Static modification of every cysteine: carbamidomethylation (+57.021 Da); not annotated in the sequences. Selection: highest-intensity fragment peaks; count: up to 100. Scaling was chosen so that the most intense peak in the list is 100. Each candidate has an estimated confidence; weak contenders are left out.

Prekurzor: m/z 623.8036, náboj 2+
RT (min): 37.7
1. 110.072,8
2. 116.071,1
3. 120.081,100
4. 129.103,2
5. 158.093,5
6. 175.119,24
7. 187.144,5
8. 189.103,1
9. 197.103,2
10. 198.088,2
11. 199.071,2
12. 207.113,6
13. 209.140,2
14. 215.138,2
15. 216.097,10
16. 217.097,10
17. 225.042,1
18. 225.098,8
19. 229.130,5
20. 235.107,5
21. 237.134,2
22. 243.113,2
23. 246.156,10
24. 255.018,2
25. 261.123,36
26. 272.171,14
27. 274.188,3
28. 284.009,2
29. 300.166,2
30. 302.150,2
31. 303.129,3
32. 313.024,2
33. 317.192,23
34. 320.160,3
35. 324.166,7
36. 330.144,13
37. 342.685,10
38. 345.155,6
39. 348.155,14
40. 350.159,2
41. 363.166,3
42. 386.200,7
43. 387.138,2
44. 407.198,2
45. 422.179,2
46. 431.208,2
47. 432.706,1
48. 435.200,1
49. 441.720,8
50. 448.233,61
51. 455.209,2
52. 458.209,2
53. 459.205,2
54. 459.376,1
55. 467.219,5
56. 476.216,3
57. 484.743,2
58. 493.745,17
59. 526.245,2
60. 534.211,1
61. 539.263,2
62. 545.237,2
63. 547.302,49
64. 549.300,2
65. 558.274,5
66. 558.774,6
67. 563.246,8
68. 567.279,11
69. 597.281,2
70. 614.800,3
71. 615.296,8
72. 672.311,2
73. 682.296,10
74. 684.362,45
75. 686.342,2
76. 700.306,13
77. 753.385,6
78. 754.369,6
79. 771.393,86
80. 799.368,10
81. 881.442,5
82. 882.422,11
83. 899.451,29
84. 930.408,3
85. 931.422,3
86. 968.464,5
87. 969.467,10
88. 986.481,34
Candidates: {"(ac)-AFSQSHVMAAR": 0.99}
PTMs: acetylation on the N-terminus; Error: +0.2 ppm; Matched intensity: 90%; Protein match: Metallophosphoesterase domain-containing protein 1 (MPPED1, O15442); Protein positions: 26-36; Neutral mass: 1245.593 Da; Order not shown by the fragments: none
Fragment ions:
120.081	imm F
771.393	y7
448.233	y4
547.302	y5
684.362	y6
261.123	b2
986.481	y9
899.451	y8
175.119	y1
317.192	y3
493.745	y9^2
348.155	b3
700.306	b6
330.144	b3-H2O
567.279	y10^2
882.422	y8-NH3
246.156	y2
682.296	b6-H2O
799.368	b7
342.685	y6^2
216.097	int(SQ)
217.097	int(FS-H2O)
441.720	y8-NH3^2
225.098	int(SH)
563.246	b5
110.072	imm H
615.296	parent-NH3^2
386.200	y7^2
324.166	int(SHV)
345.155	int(FSQ-H2O)
558.774	y10-H2O^2 isotope
753.385	y7-H2O
207.113	int(FS-CO)
754.369	y7-NH3
158.093	y1-NH3
229.130	y2-NH3
968.464	y9-H2O
558.274	y10-H2O^2
881.442	y8-H2O
235.107	int(FS)
320.160	a3
476.216	b4
363.166	int(FSQ)
303.129	int(SQS)
930.408	b8
614.800	parent-H2O^2
672.311	a6
302.150	int(VMA)
545.237	b5-H2O
431.208	y4-NH3
300.166	y3-NH3
209.140	int(HV-CO)
237.134	int(HV)
198.088	int(SQ-H2O)
484.743	y9-H2O^2
197.103	int(SH-CO)
243.113	b2-H2O
455.209	int(SHVM)

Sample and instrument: The sample was obtained from Homo sapiens. Spectra were acquired by HCD fragmentation.